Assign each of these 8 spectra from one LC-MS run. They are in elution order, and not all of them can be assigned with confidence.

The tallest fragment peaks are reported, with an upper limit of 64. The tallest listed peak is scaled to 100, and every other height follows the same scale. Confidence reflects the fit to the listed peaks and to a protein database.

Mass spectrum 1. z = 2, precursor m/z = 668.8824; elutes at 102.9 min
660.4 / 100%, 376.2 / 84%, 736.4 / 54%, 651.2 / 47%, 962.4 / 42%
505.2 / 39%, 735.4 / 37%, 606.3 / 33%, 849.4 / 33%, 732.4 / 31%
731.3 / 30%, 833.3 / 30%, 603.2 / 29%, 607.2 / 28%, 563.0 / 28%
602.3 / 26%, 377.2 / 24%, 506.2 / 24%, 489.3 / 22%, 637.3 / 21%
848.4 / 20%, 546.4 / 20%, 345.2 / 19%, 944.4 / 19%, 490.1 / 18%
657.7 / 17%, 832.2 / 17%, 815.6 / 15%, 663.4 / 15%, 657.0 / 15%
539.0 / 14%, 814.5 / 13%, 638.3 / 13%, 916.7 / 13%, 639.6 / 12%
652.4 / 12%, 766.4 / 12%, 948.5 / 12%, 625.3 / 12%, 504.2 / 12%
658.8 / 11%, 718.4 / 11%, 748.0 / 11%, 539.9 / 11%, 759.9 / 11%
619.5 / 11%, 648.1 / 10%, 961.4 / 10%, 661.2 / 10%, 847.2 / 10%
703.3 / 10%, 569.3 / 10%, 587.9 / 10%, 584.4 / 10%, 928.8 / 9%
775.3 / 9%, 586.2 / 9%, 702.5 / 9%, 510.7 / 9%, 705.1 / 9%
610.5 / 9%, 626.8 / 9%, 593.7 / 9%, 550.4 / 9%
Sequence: LFEVIETEK(+229.16)
Estimated confidence: 0.99
Modifications: a TMT 6/10/11-plex tag on K9
Theoretical neutral mass: 1335.7489 Da
Matched intensity: 25%
Precursor neutral mass: 1335.750 Da
Ion assignments: 376.2 -> y1 +K(+229.16) | 505.2 -> y2 +E | 606.3 -> y3 +T | 735.4 -> y4 +E | 848.4 -> y5 +I | 489.3 -> b4 | 602.3 -> b5 +I | 731.3 -> b6 +E | 961.4 -> b8 +TE | 377.2 -> y1 isotope

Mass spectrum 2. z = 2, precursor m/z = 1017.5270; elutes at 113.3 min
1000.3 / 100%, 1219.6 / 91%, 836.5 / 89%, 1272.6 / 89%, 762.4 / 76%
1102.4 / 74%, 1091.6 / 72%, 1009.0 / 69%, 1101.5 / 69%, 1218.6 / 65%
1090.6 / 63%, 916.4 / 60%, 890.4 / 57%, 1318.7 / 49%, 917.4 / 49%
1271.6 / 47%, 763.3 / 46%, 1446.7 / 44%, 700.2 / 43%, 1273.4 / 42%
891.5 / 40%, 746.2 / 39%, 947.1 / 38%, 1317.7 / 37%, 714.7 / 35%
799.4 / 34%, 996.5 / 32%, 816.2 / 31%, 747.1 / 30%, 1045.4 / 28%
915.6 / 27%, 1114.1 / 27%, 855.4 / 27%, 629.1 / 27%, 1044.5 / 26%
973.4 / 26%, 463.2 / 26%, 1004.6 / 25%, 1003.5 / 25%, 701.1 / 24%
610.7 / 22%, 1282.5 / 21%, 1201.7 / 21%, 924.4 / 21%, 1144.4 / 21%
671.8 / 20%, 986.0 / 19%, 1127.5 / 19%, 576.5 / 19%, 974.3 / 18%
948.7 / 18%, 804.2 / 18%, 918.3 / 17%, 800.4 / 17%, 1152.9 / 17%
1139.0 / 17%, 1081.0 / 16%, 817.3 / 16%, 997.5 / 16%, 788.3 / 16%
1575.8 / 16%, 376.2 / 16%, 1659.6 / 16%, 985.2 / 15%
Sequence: QAEMEGAVQSIQGELSK(+229.16)
Estimated confidence: 0.99
Modifications: a TMT 6/10/11-plex tag on K17
Theoretical neutral mass: 2033.0302 Da
Matched intensity: 35%
Precursor neutral mass: 2033.039 Da
Ion assignments: 376.2 -> y1 +K(+229.16) | 463.2 -> y2 +S | 576.5 -> y3 +L | 762.4 -> y5 +GE | 890.4 -> y6 +Q | 1003.5 -> y7 +I | 1090.6 -> y8 +S | 1218.6 -> y9 +Q | 1317.7 -> y10 +V | 816.2 -> b8 | 1144.4 -> b11 +QSI | 1272.6 -> b12 +Q | 1201.7 -> y9-NH3 | 629.1 -> b6-NH3 | 700.2 -> b7-NH3 | 1127.5 -> b11-NH3 | 788.3 -> a8 or y13++ | 701.1 -> b7-NH3 isotope | 763.3 -> y5 isotope | 817.3 -> b8 isotope | 891.5 -> y6 isotope | 1273.4 -> b12 isotope

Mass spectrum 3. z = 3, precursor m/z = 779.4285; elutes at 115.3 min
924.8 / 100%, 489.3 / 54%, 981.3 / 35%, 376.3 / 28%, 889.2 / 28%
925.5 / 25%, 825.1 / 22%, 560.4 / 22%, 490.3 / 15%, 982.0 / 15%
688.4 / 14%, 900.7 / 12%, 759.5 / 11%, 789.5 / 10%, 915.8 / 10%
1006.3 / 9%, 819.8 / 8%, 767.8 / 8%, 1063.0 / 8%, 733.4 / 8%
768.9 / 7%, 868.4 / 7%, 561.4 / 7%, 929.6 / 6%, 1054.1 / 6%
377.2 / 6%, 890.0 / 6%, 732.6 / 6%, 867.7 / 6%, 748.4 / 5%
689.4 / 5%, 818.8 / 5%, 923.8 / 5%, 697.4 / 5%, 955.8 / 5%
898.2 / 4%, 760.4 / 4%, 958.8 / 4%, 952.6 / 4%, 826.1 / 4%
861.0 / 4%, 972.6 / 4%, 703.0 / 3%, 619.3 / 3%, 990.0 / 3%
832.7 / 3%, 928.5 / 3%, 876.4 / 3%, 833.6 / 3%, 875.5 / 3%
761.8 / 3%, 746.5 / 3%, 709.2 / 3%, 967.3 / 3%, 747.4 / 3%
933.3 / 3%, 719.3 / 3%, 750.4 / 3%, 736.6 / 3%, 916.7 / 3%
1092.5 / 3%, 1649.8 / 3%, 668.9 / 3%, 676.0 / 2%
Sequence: IVITGDADIDHDQALAQAIK(+229.16)
Estimated confidence: 0.99
Modifications: a TMT 6/10/11-plex tag on K20
Theoretical neutral mass: 2335.2586 Da
Matched intensity: 63%
Precursor neutral mass: 2335.264 Da
Ion assignments: 376.3 -> y1 +K(+229.16) | 489.3 -> y2 +I | 560.4 -> y3 +A | 688.4 -> y4 +Q | 759.5 -> y5 +A | 1006.3 -> y17++ | 697.4 -> b13++ | 789.5 -> b15++ +AL | 889.2 -> b17++ +AQ | 924.8 -> b18++ +A | 981.3 -> b19++ +I | 767.8 -> y12-NH3++ or y12-H2O++ | 825.1 -> b16++ or y13-H2O++ | 915.8 -> b18-H2O++ or b18-NH3++ | 377.2 -> y1 isotope | 490.3 -> y2 isotope | 561.4 -> y3 isotope | 689.4 -> y4 isotope | 760.4 -> y5 isotope

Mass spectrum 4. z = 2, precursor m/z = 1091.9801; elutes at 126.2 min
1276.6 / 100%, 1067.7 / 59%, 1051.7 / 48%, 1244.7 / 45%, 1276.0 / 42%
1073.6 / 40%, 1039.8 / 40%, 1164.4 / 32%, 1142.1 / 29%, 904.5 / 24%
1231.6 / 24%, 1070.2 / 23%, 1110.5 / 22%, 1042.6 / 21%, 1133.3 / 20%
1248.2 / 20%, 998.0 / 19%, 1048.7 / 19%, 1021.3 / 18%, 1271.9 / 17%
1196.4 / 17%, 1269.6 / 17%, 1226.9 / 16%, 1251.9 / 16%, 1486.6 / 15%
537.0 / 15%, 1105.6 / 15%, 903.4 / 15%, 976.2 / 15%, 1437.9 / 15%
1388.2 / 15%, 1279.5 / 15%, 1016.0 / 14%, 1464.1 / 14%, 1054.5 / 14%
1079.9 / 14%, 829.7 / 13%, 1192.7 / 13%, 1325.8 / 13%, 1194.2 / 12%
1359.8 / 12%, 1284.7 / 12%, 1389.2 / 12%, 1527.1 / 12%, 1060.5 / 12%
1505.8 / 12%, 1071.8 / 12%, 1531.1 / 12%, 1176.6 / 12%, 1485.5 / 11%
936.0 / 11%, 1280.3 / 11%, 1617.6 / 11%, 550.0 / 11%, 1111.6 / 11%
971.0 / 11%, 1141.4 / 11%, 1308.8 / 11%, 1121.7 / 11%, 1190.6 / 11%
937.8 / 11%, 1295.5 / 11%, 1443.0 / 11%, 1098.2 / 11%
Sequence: YC(+57.02)ELC(+57.02)ADGYFGDAVDAK(+229.16)
Estimated confidence: 0.25
Precursor neutral mass: 2181.946 Da
Ion assignments: 904.5 -> y7 | 1051.7 -> y8 +F | 1271.9 -> y10 +GY | 1617.6 -> y13 +C(+57.02)AD | 1279.5 -> b10 | 1280.3 -> b10 isotope

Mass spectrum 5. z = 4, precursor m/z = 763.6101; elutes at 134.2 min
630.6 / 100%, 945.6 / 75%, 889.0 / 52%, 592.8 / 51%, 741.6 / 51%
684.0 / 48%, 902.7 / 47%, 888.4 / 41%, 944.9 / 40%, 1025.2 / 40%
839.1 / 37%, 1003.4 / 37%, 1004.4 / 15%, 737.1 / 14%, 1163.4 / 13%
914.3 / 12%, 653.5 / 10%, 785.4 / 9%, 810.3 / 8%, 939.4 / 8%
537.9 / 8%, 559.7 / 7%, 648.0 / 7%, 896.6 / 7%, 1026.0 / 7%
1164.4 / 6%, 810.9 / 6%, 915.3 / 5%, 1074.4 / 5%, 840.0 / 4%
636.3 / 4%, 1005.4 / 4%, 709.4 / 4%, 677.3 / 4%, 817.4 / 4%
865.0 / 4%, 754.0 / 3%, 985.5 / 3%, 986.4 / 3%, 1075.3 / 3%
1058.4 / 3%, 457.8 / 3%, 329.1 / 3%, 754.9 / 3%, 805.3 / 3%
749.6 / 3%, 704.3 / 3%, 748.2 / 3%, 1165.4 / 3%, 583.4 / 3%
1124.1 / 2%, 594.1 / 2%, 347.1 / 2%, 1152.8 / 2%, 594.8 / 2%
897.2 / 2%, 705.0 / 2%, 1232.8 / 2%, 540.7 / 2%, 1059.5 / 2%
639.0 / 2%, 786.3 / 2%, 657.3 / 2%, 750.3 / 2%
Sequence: (+229.16)-APDAGGC(+57.02)LHADPDLGVLC(+57.02)PTGC(+57.02)QLQEA
Estimated confidence: 0.90
Modifications: a TMT 6/10/11-plex tag on the N-terminus, carbamidomethylation on C7, carbamidomethylation on C18 and carbamidomethylation on C22
Theoretical neutral mass: 3050.4099 Da
Matched intensity: 30%
Precursor neutral mass: 3050.411 Da
Cleavage: one end was not made by the enzyme
Ion assignments: 347.1 -> y3 +QEA | 748.2 -> y6 +C(+57.02)QL | 805.3 -> y7 +G | 1003.4 -> y9 +PT | 1163.4 -> y10 +C(+57.02) | 754.0 -> b13++ | 810.3 -> b14++ +L | 839.1 -> b15++ +G | 888.4 -> b16++ +V | 944.9 -> b17++ +L | 1025.2 -> b18++ +C(+57.02) | 1124.1 -> b20++ +PT | 1152.8 -> b21++ +G | 1232.8 -> b22++ +C(+57.02) | 329.1 -> y3-H2O | 985.5 -> y9-H2O | 1004.4 -> y9 isotope | 1164.4 -> y10 isotope

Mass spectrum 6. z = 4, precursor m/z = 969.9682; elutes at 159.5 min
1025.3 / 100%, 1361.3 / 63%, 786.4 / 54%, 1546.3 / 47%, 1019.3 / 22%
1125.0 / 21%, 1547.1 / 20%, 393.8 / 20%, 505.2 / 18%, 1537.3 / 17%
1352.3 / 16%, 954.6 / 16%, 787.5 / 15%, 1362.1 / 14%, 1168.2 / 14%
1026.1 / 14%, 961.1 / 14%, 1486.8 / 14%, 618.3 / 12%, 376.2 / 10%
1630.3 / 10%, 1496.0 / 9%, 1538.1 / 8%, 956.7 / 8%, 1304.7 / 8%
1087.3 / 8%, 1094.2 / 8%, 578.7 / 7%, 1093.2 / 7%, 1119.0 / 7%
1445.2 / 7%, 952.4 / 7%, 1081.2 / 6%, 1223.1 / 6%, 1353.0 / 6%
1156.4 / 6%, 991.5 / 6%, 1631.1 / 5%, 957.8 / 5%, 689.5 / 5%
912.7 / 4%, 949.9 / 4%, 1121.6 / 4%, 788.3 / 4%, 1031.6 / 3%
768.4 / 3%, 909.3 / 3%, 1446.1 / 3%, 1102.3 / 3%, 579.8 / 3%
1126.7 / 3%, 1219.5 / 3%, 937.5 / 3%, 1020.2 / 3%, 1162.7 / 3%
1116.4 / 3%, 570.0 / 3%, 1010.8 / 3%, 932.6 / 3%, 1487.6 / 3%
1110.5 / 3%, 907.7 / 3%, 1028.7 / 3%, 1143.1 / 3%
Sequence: GHDLSPLASDILTNTSGSM(+15.99)DEGDDYLPATTPALEK(+229.16)
Estimated confidence: 0.75
Other candidates: GHDLSP(+15.99)LASDILTNTSGSMDEGDDYLPATTPALEK(+229.16) (0.15)
The site of the modification is ambiguous.
Precursor neutral mass: 3875.844 Da
Ion assignments under the best match: 376.2 -> y1 +K(+229.16) | 505.2 -> y2 +E | 618.3 -> y3 +L | 689.5 -> y4 +A | 786.4 -> y5 +P | 393.8 -> y5++ | 578.7 -> y9++ | 1219.5 -> b12 | 1223.1 -> b24++ | 1304.7 -> b25++ +Y | 1361.3 -> b26++ +L | 1445.2 -> b28++ +PA | 1496.0 -> b29++ +T | 1546.3 -> b30++ +T | 1630.3 -> b32++ +PA | 1352.3 -> b26-H2O++ | 1486.8 -> b29-H2O++ | 1537.3 -> b30-H2O++ | 787.5 -> y5 isotope

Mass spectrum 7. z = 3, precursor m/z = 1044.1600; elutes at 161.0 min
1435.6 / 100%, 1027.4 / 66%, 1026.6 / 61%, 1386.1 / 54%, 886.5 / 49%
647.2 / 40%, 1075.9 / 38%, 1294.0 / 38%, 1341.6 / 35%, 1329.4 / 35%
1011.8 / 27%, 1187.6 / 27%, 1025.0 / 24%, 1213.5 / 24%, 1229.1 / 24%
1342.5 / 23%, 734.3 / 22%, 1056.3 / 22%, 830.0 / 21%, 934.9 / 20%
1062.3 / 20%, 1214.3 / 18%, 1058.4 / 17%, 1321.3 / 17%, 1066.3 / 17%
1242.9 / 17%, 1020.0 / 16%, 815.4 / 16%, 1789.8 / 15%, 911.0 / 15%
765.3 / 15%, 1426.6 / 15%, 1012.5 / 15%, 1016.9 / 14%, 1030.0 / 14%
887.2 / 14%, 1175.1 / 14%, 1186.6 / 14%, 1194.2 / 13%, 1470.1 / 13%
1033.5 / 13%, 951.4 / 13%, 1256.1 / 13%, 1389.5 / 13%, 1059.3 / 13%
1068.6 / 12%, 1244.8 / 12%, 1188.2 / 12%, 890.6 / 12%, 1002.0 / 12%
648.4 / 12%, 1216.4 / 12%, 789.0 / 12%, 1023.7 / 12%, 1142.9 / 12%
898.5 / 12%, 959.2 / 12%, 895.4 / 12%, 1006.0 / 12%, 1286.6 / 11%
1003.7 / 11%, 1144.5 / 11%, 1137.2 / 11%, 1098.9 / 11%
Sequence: (+229.16)-GC(+57.02)TVSPQVEDSEGTIQFDGEGYALVSR
Estimated confidence: 0.90
Modifications: a TMT 6/10/11-plex tag on the N-terminus and carbamidomethylation on C2
Theoretical neutral mass: 3129.4764 Da
Matched intensity: 44%
Precursor neutral mass: 3129.458 Da
Ion assignments: 765.3 -> y7 | 951.4 -> y9 +GE | 1066.3 -> y10 +D | 1213.5 -> y11 +F | 1341.6 -> y12 +Q | 647.2 -> b4 | 734.3 -> b5 +S | 1058.4 -> b8 +PQV | 1187.6 -> b9 +E | 1389.5 -> b11 +DS | 1789.8 -> b15 | 895.4 -> b15++ | 1294.0 -> b22++ | 1329.4 -> b23++ +A | 1386.1 -> b24++ +L | 1435.6 -> b25++ +V | 830.0 -> b14-H2O++ | 886.5 -> b15-H2O++ | 648.4 -> b4 isotope | 1059.3 -> b8 isotope | 1214.3 -> y11 isotope

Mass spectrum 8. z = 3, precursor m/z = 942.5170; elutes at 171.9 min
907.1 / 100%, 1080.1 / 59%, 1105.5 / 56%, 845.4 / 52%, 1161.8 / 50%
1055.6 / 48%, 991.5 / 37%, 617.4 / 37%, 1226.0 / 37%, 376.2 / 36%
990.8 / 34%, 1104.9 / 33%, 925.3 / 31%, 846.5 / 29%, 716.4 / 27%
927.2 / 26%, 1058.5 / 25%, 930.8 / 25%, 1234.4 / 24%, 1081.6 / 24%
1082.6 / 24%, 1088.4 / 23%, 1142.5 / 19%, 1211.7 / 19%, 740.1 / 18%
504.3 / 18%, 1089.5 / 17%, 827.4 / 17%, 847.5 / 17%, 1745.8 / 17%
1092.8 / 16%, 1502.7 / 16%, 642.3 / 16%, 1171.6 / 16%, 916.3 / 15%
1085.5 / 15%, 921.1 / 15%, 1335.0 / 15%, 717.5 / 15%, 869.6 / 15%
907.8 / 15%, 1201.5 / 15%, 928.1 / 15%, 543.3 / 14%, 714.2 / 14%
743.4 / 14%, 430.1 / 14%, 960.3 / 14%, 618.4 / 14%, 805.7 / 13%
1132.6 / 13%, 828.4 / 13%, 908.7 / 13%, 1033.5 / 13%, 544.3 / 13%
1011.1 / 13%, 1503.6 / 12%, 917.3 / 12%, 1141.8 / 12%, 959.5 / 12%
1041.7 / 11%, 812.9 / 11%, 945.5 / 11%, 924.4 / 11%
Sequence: (+229.16)-EAIVTSEELGQ(+0.98)DLEHVEVLQK(+229.16)
Estimated confidence: 0.50
Precursor neutral mass: 2824.529 Da
Ion assignments: 376.2 -> y1 +K(+229.16) | 504.3 -> y2 +Q | 617.4 -> y3 +L | 716.4 -> y4 +V | 845.4 -> y5 +E | 1081.6 -> y7 +HV | 812.9 -> y12++ | 869.6 -> y13++ +L | 1092.8 -> y17++ | 1142.5 -> y18++ +V | 1234.4 -> y20++ +AI | 430.1 -> b2 +(+229.16)-EA | 543.3 -> b3 +I | 642.3 -> b4 +V | 743.4 -> b5 +T | 959.5 -> b7 +SE | 1088.4 -> b8 +E | 1201.5 -> b9 +L | 1502.7 -> b12 +GQ(+0.98)D | 991.5 -> b16++ | 1055.6 -> b17++ +E | 1105.5 -> b18++ +V | 1161.8 -> b19++ +L | 1226.0 -> b20++ +Q | 827.4 -> y5-H2O | 618.4 -> y3 isotope | 717.5 -> y4 isotope | 846.5 -> y5 isotope | 1089.5 -> b8 isotope | 1503.6 -> b12 isotope

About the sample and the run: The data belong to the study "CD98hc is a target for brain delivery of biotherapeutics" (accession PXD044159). The sample under study is from Homo sapiens. The study engineers an Fc-based transport vehicle binding CD98hc (SLC3A2) to carry antibodies across the blood-brain barrier, and characterises its kinetics and biodistribution in knock-in mice and cynomolgus monkeys. These runs are TMT-multiplexed proteomics of isolated brain vessels (capillaries), likely used to profile membrane transporter targets such as CD98hc at the blood-brain barrier. The runs are two TMT sets, each split into 8 high-pH fractions. The protease here was trypsin. Spectra from Orbitrap Fusion, fragmentation method CID. Expect fragment mass errors of up to 0.5 m/z.